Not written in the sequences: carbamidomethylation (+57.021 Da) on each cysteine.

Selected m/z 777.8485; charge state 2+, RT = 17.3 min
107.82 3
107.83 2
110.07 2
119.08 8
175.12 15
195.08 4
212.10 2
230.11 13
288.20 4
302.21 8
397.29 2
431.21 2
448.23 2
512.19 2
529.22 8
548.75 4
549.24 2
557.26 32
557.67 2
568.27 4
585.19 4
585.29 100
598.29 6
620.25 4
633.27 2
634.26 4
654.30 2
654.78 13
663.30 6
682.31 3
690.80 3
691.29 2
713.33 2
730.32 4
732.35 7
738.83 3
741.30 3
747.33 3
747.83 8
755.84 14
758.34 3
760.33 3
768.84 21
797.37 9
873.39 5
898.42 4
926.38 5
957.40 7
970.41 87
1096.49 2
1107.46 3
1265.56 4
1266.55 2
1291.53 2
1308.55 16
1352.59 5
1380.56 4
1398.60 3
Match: TQPDRCPDHCLR
Probability correct: 0.99
Elemental formula: C61H99N23O21S2
Matched intensity: 74%
Bond coverage: 8 of 11
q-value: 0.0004
Stretches of unproven order: T1-Q2, P3-D4, P7-D8
Identified fragments: 585.29 (y4), 970.41 (b8), 557.26 (y8++), 768.84 (precursor-H2O++), 1308.55 (y10-NH3), 175.12 (y1), 230.11 (b2), 654.78 (y10-NH3++), 797.37 (y6), 529.22 (int(PDRC)), 957.40 (y7), 663.30 (y10++), 598.29 (b5), 568.27 (y4-NH3), 548.75 (y8-NH3++), 288.20 (y2), 634.26 (b10++), 1107.46 (b9), 690.80 (b11++), 682.31 (y5-H2O), 741.30 (b6-NH3), 212.10 (b2-H2O), 110.07 (Imm-H), 431.21 (y3-NH3), 448.23 (y3)

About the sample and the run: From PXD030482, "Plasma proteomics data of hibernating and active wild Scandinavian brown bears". The specimen is from Ursus arctos arctos. The enzyme used for digestion was trypsin. Spectra were recorded on Q Exactive HF using HCD fragmentation.